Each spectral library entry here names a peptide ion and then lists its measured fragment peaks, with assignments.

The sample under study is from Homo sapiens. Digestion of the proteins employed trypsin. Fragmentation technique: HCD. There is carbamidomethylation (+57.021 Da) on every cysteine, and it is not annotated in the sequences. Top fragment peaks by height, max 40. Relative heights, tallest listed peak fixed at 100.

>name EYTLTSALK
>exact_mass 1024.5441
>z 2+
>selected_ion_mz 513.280
"mass","rel. int.","label"
"129.102","7","y1-18"
"130.086","7","y1-17"
"136.076","16","immonium Y"
"147.113","15","y1"
"187.144","17","internal TL-28"
"202.086","5",""
"215.139","9","internal TL"
"242.113","6","internal TSA-18"
"247.107","35",""
"260.124","9","internal TSA"
"260.197","14","y2"
"265.118","48","a2"
"275.102","10","b2-18"
"293.113","7","b2"
"330.144","5",""
"331.233","9","y3"
"345.213","3",""
"348.155","4",""
"355.197","4",""
"358.140","7",""
"358.220","8","y7-18^2"
"373.207","7","internal LTSA"
"376.150","25","b3-18"
"418.265","32","y4"
"443.228","28",""
"456.245","5",""
"461.239","3",""
"471.224","4",""
"486.261","6",""
"495.268","6",""
"501.303","4","y5-18"
"519.313","100","y5"
"572.271","7",""
"590.282","5","b5-18"
"614.386","4","y6-18"
"632.397","39","y6"
"641.293","3",""
"715.434","4","y7-18"
"733.444","55","y7"
"896.508","3","y8"
Posterior probability: 99%

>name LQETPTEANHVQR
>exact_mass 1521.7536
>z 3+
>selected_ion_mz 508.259
"mass","rel. int.","label"
"131.118","79",""
"140.071","20",""
"171.113","34","internal TP-28"
"175.119","45","y1"
"181.097","20","internal TP-18"
"185.092","20",""
"199.108","28","internal TP"
"203.103","12","internal ET-28"
"208.097","48",""
"213.087","23","internal ET-18"
"225.124","69","b2-17"
"231.098","14","internal ET"
"241.082","13",""
"242.150","82","b2"
"258.109","11","internal QE"
"303.178","55","y2"
"310.140","26","internal ETP-18"
"328.151","17","internal ETP"
"342.129","10",""
"351.181","11","internal NHV"
"370.688","23",""
"393.178","12",""
"402.247","50","y3"
"431.236","16",""
"477.742","20","y8^2"
"482.734","12",""
"517.757","15","y9-17^2"
"526.269","100","y9^2"
"539.306","47","y4"
"576.792","14","y10^2"
"632.307","14","y11-18^2"
"643.318","38",""
"653.349","61","y5"
"696.832","12","y12-17^2"
"707.366","10","y6-17"
"724.386","87","y6"
"740.370","17",""
"853.429","47","y7"
"954.476","31","y8"
"1051.530","36","y9"
Posterior probability: 99%

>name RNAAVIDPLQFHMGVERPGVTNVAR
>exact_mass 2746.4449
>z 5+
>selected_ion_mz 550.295
"mass","rel. int.","label"
"110.071","9","immonium H"
"120.081","100","immonium F"
"175.118","9","y1"
"183.149","18",""
"191.117","72",""
"215.138","20",""
"219.112","93",""
"229.118","13","internal ID"
"256.174","14",""
"339.202","16","internal PLQ"
"342.187","19","b3"
"385.229","13","a4"
"413.224","56","b4"
"426.278","16",""
"432.274","10",""
"484.297","44","a5"
"512.292","96","b5"
"514.263","11",""
"525.346","21",""
"594.304","20",""
"624.417","11",""
"625.376","9","b6"
"627.847","30","y12^2"
"637.670","15","y17^3"
"643.306","13",""
"670.021","53","y18^3"
"693.368","32","y13^2"
"708.363","11","y19^3"
"711.446","23",""
"740.403","16","b7"
"744.354","30",""
"761.896","38","y14^2"
"768.468","99",""
"813.457","12","y8"
"835.430","50","y15^2"
"857.437","21",""
"881.552","93",""
"899.459","31","y16^2"
"952.588","23",""
"956.505","13",""
Posterior probability: 99%